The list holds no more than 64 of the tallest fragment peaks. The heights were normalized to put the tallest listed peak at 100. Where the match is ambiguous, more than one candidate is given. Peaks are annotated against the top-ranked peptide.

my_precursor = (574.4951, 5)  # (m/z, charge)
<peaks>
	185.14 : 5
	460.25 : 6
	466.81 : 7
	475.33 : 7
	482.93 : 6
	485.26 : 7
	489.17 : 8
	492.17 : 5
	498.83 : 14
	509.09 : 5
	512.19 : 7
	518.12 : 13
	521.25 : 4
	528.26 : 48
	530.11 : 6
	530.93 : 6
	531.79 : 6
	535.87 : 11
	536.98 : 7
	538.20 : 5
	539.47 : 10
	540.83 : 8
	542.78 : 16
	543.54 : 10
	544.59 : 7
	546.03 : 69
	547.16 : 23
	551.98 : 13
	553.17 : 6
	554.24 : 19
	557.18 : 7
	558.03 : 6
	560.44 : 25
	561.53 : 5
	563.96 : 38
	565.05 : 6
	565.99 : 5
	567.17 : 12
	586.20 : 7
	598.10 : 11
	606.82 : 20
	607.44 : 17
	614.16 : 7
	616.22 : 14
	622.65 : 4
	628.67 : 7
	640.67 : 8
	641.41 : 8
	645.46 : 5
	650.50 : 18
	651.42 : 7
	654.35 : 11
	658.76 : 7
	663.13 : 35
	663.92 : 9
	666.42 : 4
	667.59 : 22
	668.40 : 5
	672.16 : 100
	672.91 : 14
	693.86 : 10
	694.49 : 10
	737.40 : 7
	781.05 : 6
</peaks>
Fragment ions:
  542.78 y12^2
  606.82 y14^2 +GA
  650.50 y15^2 +S
  693.86 y16^2 +S
  781.05 y18^2 +SS
  185.14 b2 +AL
  666.42 b7
  539.47 b12^2
Peptide: ALANKPAPDAGAGSSSSSSGAGAGGSKPAPSKK (0.90)
Modifications: none
Elemental formula: C118H198N38O45
Precursor error: +0.6 ppm
Intensity explained: 11%
Cleavages seen: 8 of 32
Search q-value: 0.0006
Source protein: Signal recognition particle 19 kDa protein (CHLRE_02g095070v5, A0A2K3E1M9)
Position in protein: 112-144
Protein's organism: Chlamydomonas reinhardtii
Residues whose order the peaks leave open: A1-L2, A3-A7, P8-A12, G13-S15, G20-A21, G22-K33

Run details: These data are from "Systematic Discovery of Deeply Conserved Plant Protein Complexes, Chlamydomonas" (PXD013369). The sample was sourced from Chlamydomonas reinhardtii. Native lysis (liquid N2 grinding, freeze-thaw, NP40 buffer, sonication) or CelLytic PN nuclear extraction; SEC (BioSep-SEC-s4000) or mixed-bed ion exchange (PolyWAX-PolyWAX-PolyCAT); trypsin digestion (SP3 or in solution); C18 desalting; 75 min topspeed CID LC-MS/MS on Orbitrap Fusion or Fusion Lumos. Recorded for this sample: run type: fraction series; strain: UTEX 2337 (cell wall-less); material: whole cells; extract: nuclear extract (CelLytic PN kit); method: size exclusion fractionation (BioSep-SEC-s4000), Orbitrap Fusion; fraction: 27. Enzyme: trypsin. MS2 resolution: low (0.5 m/z tolerance).